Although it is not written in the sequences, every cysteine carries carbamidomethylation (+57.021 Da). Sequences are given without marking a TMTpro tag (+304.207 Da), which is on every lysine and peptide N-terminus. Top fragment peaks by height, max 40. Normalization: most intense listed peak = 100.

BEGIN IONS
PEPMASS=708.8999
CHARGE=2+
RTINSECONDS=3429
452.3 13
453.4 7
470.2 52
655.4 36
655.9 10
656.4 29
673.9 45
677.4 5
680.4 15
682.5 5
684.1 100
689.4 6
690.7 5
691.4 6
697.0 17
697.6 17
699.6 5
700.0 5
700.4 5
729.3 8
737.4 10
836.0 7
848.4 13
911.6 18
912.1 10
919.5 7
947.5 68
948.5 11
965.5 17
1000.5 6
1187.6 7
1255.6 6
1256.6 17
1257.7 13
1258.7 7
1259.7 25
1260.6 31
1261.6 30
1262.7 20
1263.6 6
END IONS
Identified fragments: 470.2: y4, 737.4: y7 +PAV, 965.5: y10 +GGN, 452.3: b1 +F, 680.4: b4 +GGN, 848.4: b6 +PA, 947.5: b7 +V, 919.5: a7, 700.0: prec-H2O++, 948.5: b7 iso1
Candidates, best first: {"FGGNPAVPPTR": "high, 90%"}
Mods: only the fixed ones | Elemental formula: C58[13C]7H102N16[15N]2O17 | Precursor mass error: +0.5 ppm | Cleavages seen: 4 of 10 | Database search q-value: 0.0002 | Protein match: Maleylpyruvate isomerase, mycothiol-dependent (KY5_1889, A0A291Q5Z9) | Protein's organism: Streptomyces formicae | Measured neutral mass: 1415.785 Da | Residues the ladder does not order: G2-N4, P5-A6, P8-R11

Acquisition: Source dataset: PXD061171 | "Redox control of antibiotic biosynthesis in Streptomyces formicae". The sample analysed here came from Streptomyces formicae. Experimental condition: material: whole-cell biomass; medium: SFM agar; time: 5 days growth. Protease: trypsin. Tandem mass spectra were obtained on Orbitrap Eclipse by means of CID fragmentation. Fragment masses are of low resolution, good to about 0.5 m/z.